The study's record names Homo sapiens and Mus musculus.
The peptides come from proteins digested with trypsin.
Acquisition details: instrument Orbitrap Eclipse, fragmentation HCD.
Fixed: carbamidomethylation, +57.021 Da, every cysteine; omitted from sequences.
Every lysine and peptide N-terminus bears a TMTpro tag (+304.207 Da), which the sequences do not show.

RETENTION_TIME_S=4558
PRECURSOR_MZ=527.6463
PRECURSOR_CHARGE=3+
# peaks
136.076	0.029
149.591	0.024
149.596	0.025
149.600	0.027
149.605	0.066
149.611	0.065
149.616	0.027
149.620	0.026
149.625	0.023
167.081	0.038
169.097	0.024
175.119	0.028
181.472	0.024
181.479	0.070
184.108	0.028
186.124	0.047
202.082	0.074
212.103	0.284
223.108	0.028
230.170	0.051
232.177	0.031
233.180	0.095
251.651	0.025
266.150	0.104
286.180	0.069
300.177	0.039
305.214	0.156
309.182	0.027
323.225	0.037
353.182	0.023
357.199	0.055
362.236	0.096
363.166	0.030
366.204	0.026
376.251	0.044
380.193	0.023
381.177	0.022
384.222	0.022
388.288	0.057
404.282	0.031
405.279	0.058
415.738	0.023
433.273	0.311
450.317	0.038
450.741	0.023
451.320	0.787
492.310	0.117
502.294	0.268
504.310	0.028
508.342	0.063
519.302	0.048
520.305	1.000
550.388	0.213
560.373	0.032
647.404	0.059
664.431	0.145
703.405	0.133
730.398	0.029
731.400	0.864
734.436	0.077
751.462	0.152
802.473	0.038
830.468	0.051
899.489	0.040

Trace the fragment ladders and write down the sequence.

Precursor record: m/z 527.6463 | charge 3+ | neutral mass 1579.917 Da.

Stepping through the y ions from the C-terminus, beginning from water plus a proton (19.018):
y1 451.320: +432.302 = K(+304.21)
y2 550.388: +99.068 = V
y3 664.431: +114.043 = N
y4 751.462: +87.031 = S
Last y ion to MH+: 829.46 = a gap, left open

The b-ion series, read from the N-terminus, with a start of 1.007 (one proton):
b1 362.236: +361.229 = G with the terminal +304.21
b2 433.273: +71.037 = A
b3 520.305: +87.032 = S
b5 731.400: +211.095 = tentatively N + P, order unknown
b6 830.468: +99.068 = V

Reading, N- to C-terminus: GAS{211.095}VSNVK (unresolved stretches are given as masses).

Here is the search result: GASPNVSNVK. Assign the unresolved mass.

211.095 Da is PN, whose residues add up to 211.096.
Peptide mass: 1579.918 Da (calculated).

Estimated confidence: 99%
Peak annotations: 451.320 -> y1 | 550.388 -> y2 | 664.431 -> y3 | 751.462 -> y4 | 362.236 -> b1 | 433.273 -> b2 | 520.305 -> b3 | 731.400 -> b5 | 830.468 -> b6 | 647.404 -> y3-NH3 | 734.436 -> y4-NH3 | 502.294 -> b3-H2O | 899.489 -> b7-H2O | 405.279 -> a2 | 492.310 -> a3 | 703.405 -> a5 | 802.473 -> a6 | 184.108 -> int(PN-CO) | 202.082 -> int(SN) | 212.103 -> int(PN) | 305.214 -> cleaved tag